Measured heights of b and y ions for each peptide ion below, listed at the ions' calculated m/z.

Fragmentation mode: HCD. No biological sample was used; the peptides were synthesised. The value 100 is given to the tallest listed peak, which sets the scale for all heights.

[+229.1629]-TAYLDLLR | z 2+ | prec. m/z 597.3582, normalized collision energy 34
175.119	51	y(1)
288.203	3	y(2)
331.218	13	b(1)
401.287	100	y(3)
402.255	6	b(2)
516.314	3	y(4)
565.318	16	b(3)
629.398	4	y(5)
678.402	8	b(4)
792.461	7	y(6)
793.429	92	b(5)
863.499	11	y(7)
906.513	24	b(6)
1019.597	12	b(7)

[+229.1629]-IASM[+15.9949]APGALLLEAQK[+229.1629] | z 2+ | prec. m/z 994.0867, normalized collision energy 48
343.254	100	b(1)
376.276	47	y(1)
414.291	73	b(2)
501.323	83	b(3)
504.334	19	y(2)
575.371	23	y(3)
648.359	7	b(4)
704.414	10	y(4)
719.396	5	b(5)
817.498	7	y(5)
873.470	2	b(7)
930.582	3	y(6)
944.507	2	b(8)
1043.666	1	y(7)
1268.778	1	y(10)

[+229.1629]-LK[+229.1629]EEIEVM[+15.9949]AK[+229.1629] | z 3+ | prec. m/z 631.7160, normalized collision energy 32
297.678	4	y(3)(2+)
343.254	5	b(1)
347.212	4	y(4)(2+)
350.760	6	b(2)(2+)
376.276	15	y(1)
415.281	16	b(3)(2+)
447.313	27	y(2)
479.802	56	b(4)(2+)
536.344	32	b(5)(2+)
594.348	21	y(3)
600.866	100	b(6)(2+)
650.400	50	b(7)(2+)
693.417	11	y(4)
723.918	14	b(8)(2+)
759.436	9	b(9)(2+)
775.947	5	y(9)(2+)
822.459	12	y(5)
935.543	6	y(6)
958.597	5	b(4)
1064.586	2	y(7)
1071.681	4	b(5)
1200.724	7	b(6)
1299.792	3	b(7)

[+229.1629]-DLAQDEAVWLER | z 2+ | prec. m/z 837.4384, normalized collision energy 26
175.119	65	y(1)
304.162	7	y(2)
345.197	57	b(1)
417.246	9	y(3)
458.281	37	b(2)
529.318	31	b(3)
603.325	20	y(4)
657.377	18	b(4)
702.393	7	y(5)
772.404	100	b(5)
773.430	43	y(6)
901.446	25	b(6)
902.473	91	y(7)
972.484	20	b(7)
1017.500	15	y(8)
1071.552	52	b(8)
1145.559	17	y(9)
1216.596	24	y(10)
1257.631	14	b(9)
1329.680	24	y(11)
1499.758	24	b(11)

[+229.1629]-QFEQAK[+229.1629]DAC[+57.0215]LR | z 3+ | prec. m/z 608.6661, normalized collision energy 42
120.081	10	immonium F
175.119	62	y(1)
288.203	10	y(2)
358.229	59	b(1)
448.234	7	y(3)
496.281	3	y(6)(2+)
505.297	25	b(2)
519.271	100	y(4)
531.800	5	y(7)(2+)
595.850	14	b(6)(2+)
634.340	27	b(3)
653.364	53	b(7)(2+)
660.351	5	y(9)(2+)
688.882	13	b(8)(2+)
733.885	13	y(10)(2+)
762.398	14	b(4)
768.898	7	b(9)(2+)
825.440	10	b(10)(2+)
833.435	21	b(5)
991.556	2	y(6)
1062.593	3	y(7)
1190.651	2	y(8)
1319.694	2	y(9)
1466.762	1	y(10)

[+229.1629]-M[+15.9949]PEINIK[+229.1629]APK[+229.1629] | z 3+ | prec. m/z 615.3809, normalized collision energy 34
237.168	2	y(2)(2+)
376.276	12	y(1)
377.206	44	b(1)
451.315	17	y(4)(2+)
473.328	67	y(2)
507.857	13	y(5)(2+)
544.366	29	y(3)
564.879	13	y(6)(2+)
603.301	4	b(3)
621.421	26	y(7)(2+)
650.889	13	b(7)(2+)
685.942	4	y(8)(2+)
686.407	13	b(8)(2+)
734.469	100	y(9)(2+)
830.428	2	b(5)
901.624	6	y(4)
1468.860	2	b(9)

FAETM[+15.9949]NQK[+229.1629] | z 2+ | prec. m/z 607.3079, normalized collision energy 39
219.113	57	b(2)
348.155	12	b(3)
376.276	92	y(1)
383.210	8	y(4)(2+)
433.734	7	y(5)(2+)
449.203	8	b(4)
504.334	57	y(2)
618.377	100	y(3)
765.413	17	y(4)
866.460	11	y(5)
995.503	6	y(6)

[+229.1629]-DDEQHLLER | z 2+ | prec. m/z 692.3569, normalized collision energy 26
175.119	100	y(1)
345.197	34	b(1)
417.246	10	y(3)
427.696	25	b(5)(2+)
460.224	86	b(2)
484.238	37	b(6)(2+)
540.780	23	b(7)(2+)
589.267	33	b(3)
605.301	36	b(8)(2+)
667.389	15	y(5)
717.325	17	b(4)
795.447	28	y(6)
854.384	18	b(5)
924.490	72	y(7)
967.468	15	b(6)
1039.517	37	y(8)
1080.552	11	b(7)
1209.595	73	b(8)

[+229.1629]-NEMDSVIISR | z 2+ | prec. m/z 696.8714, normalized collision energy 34
175.119	59	y(1)
344.213	24	b(1)
375.235	7	y(3)
473.256	29	b(2)
488.319	4	y(4)
604.296	6	b(3)
674.420	100	y(6)
719.323	78	b(4)
789.446	7	y(7)
806.355	40	b(5)
905.424	86	b(6)
920.487	23	y(8)
1018.508	64	b(7)
1049.530	25	y(9)
1131.592	16	b(8)

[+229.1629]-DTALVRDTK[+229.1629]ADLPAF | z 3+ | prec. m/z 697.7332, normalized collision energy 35
166.086	18	y(1)
237.123	18	y(2)
334.176	100	y(3)
345.197	36	b(1)
443.271	18	b(6)(2+)
447.260	18	y(4)
500.785	45	b(7)(2+)
517.282	27	b(3)
630.366	36	b(4)
729.434	9	b(5)
822.970	73	b(11)(2+)
823.477	55	y(13)(2+)
874.001	18	y(14)(2+)
879.512	9	b(12)(2+)

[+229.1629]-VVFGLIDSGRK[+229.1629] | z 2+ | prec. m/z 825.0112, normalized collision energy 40
329.239	100	b(1)
376.276	56	y(1)
428.307	51	b(2)
532.377	2	y(2)
575.375	20	b(3)
589.398	6	y(3)
611.361	2	y(9)(2+)
632.397	24	b(4)
637.377	2	b(10)(2+)
660.896	3	y(10)(2+)
676.430	87	y(4)
745.481	16	b(5)
791.457	7	y(5)
858.565	5	b(6)
904.541	5	y(6)
973.592	16	b(7)
1017.625	3	y(7)
1074.647	13	y(8)
1221.715	17	y(9)
1320.784	13	y(10)

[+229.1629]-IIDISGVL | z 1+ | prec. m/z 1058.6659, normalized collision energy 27
343.254	29	b(1)
456.338	32	b(2)
571.365	90	b(3)
684.449	63	b(4)
716.419	2	y(7)
771.481	40	b(5)
828.503	38	b(6)
927.571	100	b(7)

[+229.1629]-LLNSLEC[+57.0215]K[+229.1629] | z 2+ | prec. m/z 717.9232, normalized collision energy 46
343.254	100	b(1)
376.276	27	y(1)
456.338	32	b(2)
536.306	29	y(2)
570.381	35	b(3)
657.413	28	b(4)
665.349	15	y(3)
770.497	8	b(5)
778.433	6	y(4)
865.465	6	y(5)
899.540	4	b(6)
979.508	5	y(6)
1092.592	3	y(7)

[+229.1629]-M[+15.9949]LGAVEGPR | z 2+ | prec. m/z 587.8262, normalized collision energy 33
175.119	34	y(1)
272.172	6	y(2)
329.193	100	y(3)
377.206	13	b(1)
458.236	6	y(4)
490.290	2	b(2)
547.311	7	b(3)
618.348	12	b(4)
628.341	4	y(6)
685.363	20	y(7)
717.417	11	b(5)
798.447	29	y(8)
846.459	21	b(6)
903.481	8	b(7)
1000.534	5	b(8)